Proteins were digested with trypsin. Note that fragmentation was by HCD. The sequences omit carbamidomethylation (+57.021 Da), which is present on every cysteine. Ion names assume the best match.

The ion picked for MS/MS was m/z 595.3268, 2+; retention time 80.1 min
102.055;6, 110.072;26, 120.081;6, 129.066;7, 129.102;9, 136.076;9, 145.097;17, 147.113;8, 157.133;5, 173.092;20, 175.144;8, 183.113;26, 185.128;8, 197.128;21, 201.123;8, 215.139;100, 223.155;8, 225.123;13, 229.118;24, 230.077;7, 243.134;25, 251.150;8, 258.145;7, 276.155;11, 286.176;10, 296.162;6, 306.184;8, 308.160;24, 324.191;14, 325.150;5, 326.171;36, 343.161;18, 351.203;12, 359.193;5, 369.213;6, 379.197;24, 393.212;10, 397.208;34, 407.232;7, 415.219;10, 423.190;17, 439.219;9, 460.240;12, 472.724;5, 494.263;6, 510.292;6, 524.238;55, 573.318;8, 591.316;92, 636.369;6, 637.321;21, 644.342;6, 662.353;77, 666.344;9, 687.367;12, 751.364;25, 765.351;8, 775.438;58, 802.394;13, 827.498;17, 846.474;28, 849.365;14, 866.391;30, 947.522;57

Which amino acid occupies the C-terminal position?
Lysine, K.

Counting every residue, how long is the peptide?
11 residues long.

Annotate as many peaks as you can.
{"147.11": "y1", "407.23": "y3", "494.26": "y4", "591.32": "y5", "296.16": "y5²⁺", "662.35": "y6", "775.44": "y7", "846.47": "y8", "947.52": "y9", "243.13": "b2", "415.22": "b4", "129.10": "y1-H2O", "644.34": "y6-H2O", "225.12": "b2-H2O", "326.17": "b3-H2O", "397.21": "b4-H2O", "510.29": "b5-H2O", "102.06": "a1", "215.14": "a2", "145.10": "internal TA-CO", "157.13": "internal AL-CO", "173.09": "internal TA", "183.11": "internal SI-H2O", "185.13": "internal AL", "201.12": "internal SI", "286.18": "internal ITA", "369.21": "internal LAPS"}

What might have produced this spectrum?
EITALAPSIM(+15.99)K (99%)

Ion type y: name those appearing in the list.
y1, y3, y4, y5, y6, y7, y8 and y9.

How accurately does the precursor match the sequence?
Calculated m/z 595.3285 implies an error of -2.8 ppm.